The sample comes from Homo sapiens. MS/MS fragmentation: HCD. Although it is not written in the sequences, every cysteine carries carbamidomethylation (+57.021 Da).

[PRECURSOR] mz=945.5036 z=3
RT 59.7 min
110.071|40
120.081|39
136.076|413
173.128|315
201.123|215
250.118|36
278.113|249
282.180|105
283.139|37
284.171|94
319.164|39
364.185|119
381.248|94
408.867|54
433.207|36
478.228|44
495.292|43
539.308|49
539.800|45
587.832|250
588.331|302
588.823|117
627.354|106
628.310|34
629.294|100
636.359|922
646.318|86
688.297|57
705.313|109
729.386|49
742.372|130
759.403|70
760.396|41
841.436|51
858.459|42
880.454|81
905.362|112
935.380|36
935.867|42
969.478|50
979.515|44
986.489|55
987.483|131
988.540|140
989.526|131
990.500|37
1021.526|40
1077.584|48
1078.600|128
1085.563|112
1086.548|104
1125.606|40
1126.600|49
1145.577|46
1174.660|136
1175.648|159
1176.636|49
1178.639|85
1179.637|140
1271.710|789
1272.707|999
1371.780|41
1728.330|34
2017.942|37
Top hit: SLYNPAIVYANQEVPPPVEQQLVHK selected as M+1
Match probability: 90%
Modifications: none; Molecular formula: C130H201N33O38; Cleavages seen: 11 of 24; Taxon: Homo sapiens; Order not shown by the fragments: S1-L2, P5-A6, A10-V14, P17-V23, H24-K25
Fragment assignments: 284.17 [y2], 539.31 [y9++], 1174.66 [y10], 587.83 [y10++], 1271.71 [y11], 636.36 [y11++], 1178.64 [y21++], 201.12 [b2], 364.19 [b3], 478.23 [b4], 646.32 [b6], 759.40 [b7], 858.46 [b8], 1021.53 [b9], 627.35 [y11-H2O++], 979.52 [y17-H2O++], 628.31 [b6-H2O], 629.29 [b6-NH3], 742.37 [b7-NH3], 841.44 [b8-NH3], 173.13 [a2], 250.12 [internal YN-CO], 278.11 [internal YN], 282.18 [internal PAI], 283.14 [internal NPA], 381.25 [internal PAIV], 110.07 [immonium H], 136.08 [immonium Y], 588.33 [y10++ iso1], 1272.71 [y11 iso1]